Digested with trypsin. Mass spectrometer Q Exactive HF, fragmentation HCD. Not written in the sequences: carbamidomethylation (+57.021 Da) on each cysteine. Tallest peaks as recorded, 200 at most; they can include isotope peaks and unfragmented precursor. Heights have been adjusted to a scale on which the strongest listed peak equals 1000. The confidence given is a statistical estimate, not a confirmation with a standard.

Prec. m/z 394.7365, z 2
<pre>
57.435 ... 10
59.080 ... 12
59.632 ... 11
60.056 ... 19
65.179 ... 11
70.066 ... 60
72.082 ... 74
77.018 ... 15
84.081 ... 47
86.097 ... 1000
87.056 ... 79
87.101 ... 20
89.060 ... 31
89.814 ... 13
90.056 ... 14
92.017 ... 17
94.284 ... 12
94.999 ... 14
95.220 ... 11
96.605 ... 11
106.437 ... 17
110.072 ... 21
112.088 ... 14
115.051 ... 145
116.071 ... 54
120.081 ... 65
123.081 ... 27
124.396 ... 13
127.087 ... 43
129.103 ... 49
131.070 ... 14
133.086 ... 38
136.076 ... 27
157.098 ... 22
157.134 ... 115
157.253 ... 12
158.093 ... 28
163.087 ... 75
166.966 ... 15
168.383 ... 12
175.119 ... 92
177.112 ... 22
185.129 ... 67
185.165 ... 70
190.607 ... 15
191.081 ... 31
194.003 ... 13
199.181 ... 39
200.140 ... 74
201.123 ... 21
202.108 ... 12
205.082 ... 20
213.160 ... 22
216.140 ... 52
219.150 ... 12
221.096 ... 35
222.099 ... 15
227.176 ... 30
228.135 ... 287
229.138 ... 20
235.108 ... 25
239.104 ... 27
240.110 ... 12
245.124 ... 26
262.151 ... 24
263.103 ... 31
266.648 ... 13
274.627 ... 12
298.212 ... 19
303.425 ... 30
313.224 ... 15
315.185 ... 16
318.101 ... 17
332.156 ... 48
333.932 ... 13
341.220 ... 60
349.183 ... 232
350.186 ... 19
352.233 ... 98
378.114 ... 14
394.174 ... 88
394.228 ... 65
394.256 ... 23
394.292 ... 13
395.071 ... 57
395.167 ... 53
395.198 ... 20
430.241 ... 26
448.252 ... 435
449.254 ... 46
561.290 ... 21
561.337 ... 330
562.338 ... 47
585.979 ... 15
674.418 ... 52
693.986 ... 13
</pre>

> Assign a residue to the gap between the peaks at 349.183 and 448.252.
Between the peaks lies a gap of 99.069, matching valine (V), for which the residue mass is 99.068.

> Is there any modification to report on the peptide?
Yes (carbamylation on the N-terminus).

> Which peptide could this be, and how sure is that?
[+43.0058]-ALLVSSR
ID confidence: 0.90

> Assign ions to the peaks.
Imm-L/I at 86.097 | y4 at 448.252 | y5 at 561.337 | b2 at 228.135 | y3 at 349.183 | b1 at 115.051 | y1 at 175.119 | a1 at 87.056 | a2 at 200.140 | Imm-V at 72.082 | int(LV-CO) at 185.165 | b3 at 341.220 | y6 at 674.418 | y3-NH3 at 332.156 | y5 13C at 562.338 | y4 13C at 449.254 | int(LL-CO) at 199.181 | int(LL) at 227.176 | y1-NH3 at 158.093 | y4-H2O at 430.241 | y2-NH3 at 245.124 | y2 at 262.151 | int(LV) at 213.160 | Imm-L/I 13C at 87.101 | b2 13C at 229.138 | y3 13C at 350.186 | a3 at 313.224 | Imm-R-NH3 at 112.088

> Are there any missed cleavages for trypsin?
It has none.